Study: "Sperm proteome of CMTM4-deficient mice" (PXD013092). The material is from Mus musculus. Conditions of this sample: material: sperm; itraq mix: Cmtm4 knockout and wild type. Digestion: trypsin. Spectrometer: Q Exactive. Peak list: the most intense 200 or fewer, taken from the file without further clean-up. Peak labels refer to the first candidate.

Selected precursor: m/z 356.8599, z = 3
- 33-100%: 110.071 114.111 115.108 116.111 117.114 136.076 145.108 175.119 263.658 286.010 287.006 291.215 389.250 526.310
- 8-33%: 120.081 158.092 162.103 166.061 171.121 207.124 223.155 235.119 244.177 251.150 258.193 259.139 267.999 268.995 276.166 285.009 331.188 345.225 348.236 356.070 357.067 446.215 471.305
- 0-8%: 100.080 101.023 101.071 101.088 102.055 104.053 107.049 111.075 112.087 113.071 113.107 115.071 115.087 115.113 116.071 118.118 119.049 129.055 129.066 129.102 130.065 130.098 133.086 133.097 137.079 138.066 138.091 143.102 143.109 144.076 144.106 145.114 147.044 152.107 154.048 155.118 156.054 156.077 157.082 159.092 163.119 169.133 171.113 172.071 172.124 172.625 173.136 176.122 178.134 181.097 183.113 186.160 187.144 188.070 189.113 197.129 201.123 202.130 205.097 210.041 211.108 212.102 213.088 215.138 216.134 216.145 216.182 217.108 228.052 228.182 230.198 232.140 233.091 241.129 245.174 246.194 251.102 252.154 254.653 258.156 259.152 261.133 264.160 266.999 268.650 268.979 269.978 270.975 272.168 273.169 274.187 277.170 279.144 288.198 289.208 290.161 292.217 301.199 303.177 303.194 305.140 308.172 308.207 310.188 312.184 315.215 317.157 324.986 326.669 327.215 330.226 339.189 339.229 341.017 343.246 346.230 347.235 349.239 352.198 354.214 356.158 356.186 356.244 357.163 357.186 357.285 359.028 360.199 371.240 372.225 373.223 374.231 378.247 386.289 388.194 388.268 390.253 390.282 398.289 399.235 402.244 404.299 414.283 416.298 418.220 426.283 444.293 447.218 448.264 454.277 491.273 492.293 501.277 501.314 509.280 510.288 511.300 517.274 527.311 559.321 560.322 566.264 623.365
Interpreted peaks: 175.119 (y1 +R), 276.166 (y2 +T), 389.250 (y3 +L), 526.310 (y4 +H), 263.658 (y4^2+), 623.365 (y5 +P), 312.184 (y5^2+), 331.188 (b1 +[+144.1021]-W), 446.215 (b2 +D), 158.092 (y1-NH3), 258.156 (y2-H2O), 259.139 (y2-NH3), 371.240 (y3-H2O), 372.225 (y3-NH3), 509.280 (y4-NH3), 254.653 (y4-H2O^2+), 303.177 (y5-H2O^2+), 303.194 (a1), 418.220 (a2), 352.198 (int(HLT)), 110.071 (imm(H)), 112.087 (imm(R-NH3)), 159.092 (imm(W)), 145.108 (intact tag), 114.111 (tag reporter), 115.108 (tag reporter), 115.113 (tag reporter), 116.111 (tag reporter), 117.114 (tag reporter), 111.075 (imm(H) M+1), 118.118 (tag reporter M+1), 176.122 (y1 M+1), 264.160 (y4^2+ M+1), 277.170 (y2 M+1), 390.253 (y3 M+1), 447.218 (b2 M+1), 510.288 (y4-NH3 M+1), 527.311 (y4 M+1)
ID: [+144.1021]-WDPHLTR, 99%
PTMs: an iTRAQ 4-plex tag on the N-terminus; Formula: C46[13C]3H73N14[15N]O12; Source protein: Mannosyl-oligosaccharide glucosidase (Mogs, Q80UM7); Position in protein: 459-465; Taxon: Mus musculus; Precursor neutral mass: 1067.558 Da; Residues whose order the peaks leave open: none